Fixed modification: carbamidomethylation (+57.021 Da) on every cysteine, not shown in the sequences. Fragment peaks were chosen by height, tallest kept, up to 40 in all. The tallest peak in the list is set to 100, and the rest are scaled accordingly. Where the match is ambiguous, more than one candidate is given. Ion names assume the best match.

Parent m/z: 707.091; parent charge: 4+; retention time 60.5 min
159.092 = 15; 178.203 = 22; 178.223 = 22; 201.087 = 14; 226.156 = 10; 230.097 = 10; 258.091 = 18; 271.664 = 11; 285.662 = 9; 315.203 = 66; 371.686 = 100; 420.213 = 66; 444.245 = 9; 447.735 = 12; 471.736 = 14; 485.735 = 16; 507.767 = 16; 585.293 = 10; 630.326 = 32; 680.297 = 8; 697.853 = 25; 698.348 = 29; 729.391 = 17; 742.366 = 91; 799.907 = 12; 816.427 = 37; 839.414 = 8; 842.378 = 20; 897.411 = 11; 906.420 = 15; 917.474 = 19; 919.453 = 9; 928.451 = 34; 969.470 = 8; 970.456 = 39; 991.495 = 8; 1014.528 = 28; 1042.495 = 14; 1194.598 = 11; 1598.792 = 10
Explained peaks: 371.686 -> b6++, 742.366 -> b6, 420.213 -> b7++, 315.203 -> y3, 970.456 -> b8, 816.427 -> y7, 928.451 -> y16++, 630.326 -> y5, 1014.528 -> y9, 917.474 -> y8, 258.091 -> internal-PC, 729.391 -> y6, 485.735 -> b8++, 507.767 -> y9++, 906.420 -> b15++, 159.092 -> Imm-W, 1042.495 -> y18++, 799.907 -> y14++, 897.411 -> b15-H2O++, 226.156 -> internal-PK, 585.293 -> internal-PKEET, 230.097 -> internal-PC-CO, 285.662 -> b4++, 919.453 -> y16-H2O++, 444.245 -> y4, 839.414 -> b7
Assignment: LRYHGDPMPCPKEETPTSVWEPAK (prob. 99%)
PTMs: only the fixed ones; Formula: C125H189N33O38S2; Intensity explained: 77%; Backbone bonds with an ion: 12 of 23; Stretches of unproven order: L1-H4, G5-D6, P9-C10, P11-T15, P22-K24

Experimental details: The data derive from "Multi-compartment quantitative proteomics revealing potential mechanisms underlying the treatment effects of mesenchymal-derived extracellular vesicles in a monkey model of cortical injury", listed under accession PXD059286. Species of origin: Macaca mulatta. Experimental condition: material: depleted plasma; health: cortical injury of primary motor cortex; time: 14 days after injury (before second infusion). Protein cleavage by trypsin. Fragmentation: HCD; instrument: Orbitrap Fusion Lumos.